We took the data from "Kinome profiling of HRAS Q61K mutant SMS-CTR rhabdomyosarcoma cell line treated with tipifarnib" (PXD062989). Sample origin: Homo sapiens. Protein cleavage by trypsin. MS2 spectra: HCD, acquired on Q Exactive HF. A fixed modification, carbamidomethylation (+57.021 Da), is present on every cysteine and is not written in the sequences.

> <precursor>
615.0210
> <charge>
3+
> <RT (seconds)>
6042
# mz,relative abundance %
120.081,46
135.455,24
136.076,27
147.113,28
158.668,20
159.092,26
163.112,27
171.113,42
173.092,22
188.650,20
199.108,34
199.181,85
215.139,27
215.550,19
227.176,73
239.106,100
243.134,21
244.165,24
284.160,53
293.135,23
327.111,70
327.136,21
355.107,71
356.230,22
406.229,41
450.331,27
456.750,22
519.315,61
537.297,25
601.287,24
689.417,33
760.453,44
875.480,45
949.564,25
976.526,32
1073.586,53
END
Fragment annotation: 147.113 (y(1) +K), 406.229 (y(4) +GTT), 519.315 (y(5) +L), 689.417 (y(7) +GI), 760.453 (y(8) +A), 875.480 (y(9) +D), 976.526 (y(10) +T), 1073.586 (y(11) +P), 537.297 (y(11)++), 227.176 (b(2) +IL), 199.181 (a(2))
Proposed peptide: ILLSTLEPTDAGILGTTK, confident
Elemental formula: C82H143N19O28
Protein: Melanoma-associated antigen D2 (MAGED2, Q9UNF1)
Residues: 347-364
Organism: Homo sapiens
Neutral mass: 1842.041 Da
Cleavage: one end was not made by the enzyme